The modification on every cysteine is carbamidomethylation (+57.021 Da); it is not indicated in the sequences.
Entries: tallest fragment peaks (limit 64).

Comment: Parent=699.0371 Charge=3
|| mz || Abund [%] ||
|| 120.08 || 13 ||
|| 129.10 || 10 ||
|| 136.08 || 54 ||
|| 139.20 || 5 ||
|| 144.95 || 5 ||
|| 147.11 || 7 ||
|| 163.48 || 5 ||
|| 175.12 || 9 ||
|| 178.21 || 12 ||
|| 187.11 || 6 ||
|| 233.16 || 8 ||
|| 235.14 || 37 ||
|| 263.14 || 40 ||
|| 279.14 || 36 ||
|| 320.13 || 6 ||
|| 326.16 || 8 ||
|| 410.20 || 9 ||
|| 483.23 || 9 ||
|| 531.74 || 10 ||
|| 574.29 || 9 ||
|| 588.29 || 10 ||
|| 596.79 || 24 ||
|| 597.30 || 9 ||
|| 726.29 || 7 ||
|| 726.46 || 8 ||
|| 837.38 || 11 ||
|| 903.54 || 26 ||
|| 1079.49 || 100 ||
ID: ELRDHADQNILIM[Oxidation]LVGNK (90%)
Formula: C89H151N27O29S; Mass error: +0.1 ppm; Explained intensity: 45%; Bonds covered: 6 of 17; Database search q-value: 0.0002; Precursor neutral mass: 2094.089 Da
Identified fragments: 129.10 -> y1-H2O; 147.11 -> y1; 326.16 -> b5++; 483.23 -> b8++; 531.74 -> b9-NH3++; 588.29 -> b10-NH3++; 596.79 -> b10++; 726.46 -> y7-CH4SO; 837.38 -> b7; 903.54 -> y8; 1079.49 -> b9

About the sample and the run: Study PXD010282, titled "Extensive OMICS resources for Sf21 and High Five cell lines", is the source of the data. Species in the dataset: Spodoptera frugiperda and Trichoplusia ni. Sample conditions: strain: High Five; material: cells; extract: tryptic peptides, high pH reversed-phase prefractionated; method: MaxQuant Andromeda peak list, HCD FTMS. The protease here was trypsin. Fragment m/z values are singly charged equivalents where a charge could be assigned, and as recorded otherwise.